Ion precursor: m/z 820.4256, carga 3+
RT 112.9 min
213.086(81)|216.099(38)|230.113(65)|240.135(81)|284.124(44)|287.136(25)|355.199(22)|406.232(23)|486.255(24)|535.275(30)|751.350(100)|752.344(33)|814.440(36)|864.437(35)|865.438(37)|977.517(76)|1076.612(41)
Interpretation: TQGSIIDVPDAVTNALLSEESATK (strong)
Formula: C104H175N27O41
Share of listed intensity explained: 75%
Backbone bonds with an ion: 8 of 23
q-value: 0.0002
Residues whose order the peaks leave open: T1-Q2, S4-V8, P9-A15, S18-E19, S21-K24
Annotated peaks:
213.086,b2-NH3
216.099,int. TN
230.113,b2
284.124,int. PDA
287.136,b3
406.232,y4
535.275,y5
751.350,y7
814.440,b8
864.437,y8
865.438,y8 13C
977.517,y9

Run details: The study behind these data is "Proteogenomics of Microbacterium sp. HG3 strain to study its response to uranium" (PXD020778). Species of origin: Microbacterium sp. Experimental condition: strain: HG3. Peptides were produced with trypsin as the protease. Mass spectrometer: Q Exactive HF.